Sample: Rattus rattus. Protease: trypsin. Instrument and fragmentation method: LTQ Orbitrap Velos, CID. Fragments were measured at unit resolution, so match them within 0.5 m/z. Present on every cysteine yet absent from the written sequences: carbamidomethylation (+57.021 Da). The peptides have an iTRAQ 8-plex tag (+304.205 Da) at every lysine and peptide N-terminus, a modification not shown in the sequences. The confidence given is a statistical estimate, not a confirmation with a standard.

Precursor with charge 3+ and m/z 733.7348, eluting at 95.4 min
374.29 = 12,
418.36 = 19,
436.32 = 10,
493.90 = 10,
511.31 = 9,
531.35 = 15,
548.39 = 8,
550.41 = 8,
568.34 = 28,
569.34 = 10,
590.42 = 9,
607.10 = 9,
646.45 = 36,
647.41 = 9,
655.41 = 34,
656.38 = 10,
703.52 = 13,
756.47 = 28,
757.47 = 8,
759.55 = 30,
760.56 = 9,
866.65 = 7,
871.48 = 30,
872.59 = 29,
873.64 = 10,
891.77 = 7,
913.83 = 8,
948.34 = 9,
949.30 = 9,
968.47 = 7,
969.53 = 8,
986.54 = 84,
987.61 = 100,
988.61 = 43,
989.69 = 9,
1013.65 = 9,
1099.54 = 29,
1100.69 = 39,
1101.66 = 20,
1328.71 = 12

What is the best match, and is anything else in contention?
LLDLLDLLDDTSGHAQR (0.99)

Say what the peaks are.
374.29,y3
418.36,b1
436.32,y8++
493.90,y9++
511.31,y4
531.35,b2
550.41,y10++
568.34,y5
569.34,y5 13C
607.10,y11++
646.45,b3
647.41,b3 13C
655.41,y6
656.38,y6 13C
756.47,y7
757.47,y7 13C
759.55,b4
760.56,b4 13C
871.48,y8
891.77,y16++
913.83,b14++
968.47,y9-H2O
986.54,y9
987.61,b6
988.61,b6 13C
1099.54,y10
1100.69,b7
1101.66,b7 13C
1328.71,b9

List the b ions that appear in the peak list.
b1, b2, b3, b4, b6, b7, b9 and b14.

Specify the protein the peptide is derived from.
AP-1 complex subunit gamma (Ap1g2, A6KGZ0, Rattus norvegicus), residues 596 to 612 (shared; other genes: 1).

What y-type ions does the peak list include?
y3, y4, y5, y6, y7, y8, y9, y10, y11 and y16.

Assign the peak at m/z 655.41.
m/z 655.41 = y6; the last 6 residues (SGHAQR), charge 1+.